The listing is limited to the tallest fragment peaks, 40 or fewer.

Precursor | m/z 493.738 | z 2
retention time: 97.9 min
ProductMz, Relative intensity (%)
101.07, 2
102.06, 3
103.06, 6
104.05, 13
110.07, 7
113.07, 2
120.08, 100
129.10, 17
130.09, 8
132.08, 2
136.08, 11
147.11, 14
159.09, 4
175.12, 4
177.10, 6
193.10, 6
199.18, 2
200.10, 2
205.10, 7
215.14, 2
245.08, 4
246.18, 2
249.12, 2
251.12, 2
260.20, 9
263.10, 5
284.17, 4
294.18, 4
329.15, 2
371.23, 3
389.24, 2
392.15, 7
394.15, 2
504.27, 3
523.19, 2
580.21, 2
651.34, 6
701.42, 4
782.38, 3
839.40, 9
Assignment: FGMFDEIK - almost certain
Modified residues: none
Calculated monoisotopic mass: 985.4579 Da
Protein: Peroxisomal hydratase-dehydrogenase-epimerase (FOX2, A0A1D8PJ13)
Protein positions: 846-853
Neutral mass: 985.461 Da
Peak assignments: 120.08 [imm F] | 129.10 [y1-H2O] | 147.11 [y1] | 104.05 [imm M] | 260.20 [y2] | 839.40 [y7] | 130.09 [y1-NH3] | 205.10 [b2] | 392.15 [internal FDE] | 177.10 [a2] | 651.34 [y5] | 263.10 [internal FD] | 245.08 [internal DE] | 504.27 [y4] | 782.38 [y6] | 102.06 [imm E] | 371.23 [y3-H2O] | 389.24 [y3] | 394.15 [internal MFD] | 523.19 [internal MFDE]

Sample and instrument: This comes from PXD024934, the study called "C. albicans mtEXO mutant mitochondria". Taxon: Candida albicans. Conditions of this sample: material: isolated mitochondria; extract: FASP trypsin digest. The peptides come from proteins digested with trypsin. The measurements used LTQ Orbitrap Elite as the mass spectrometer and HCD for fragmentation.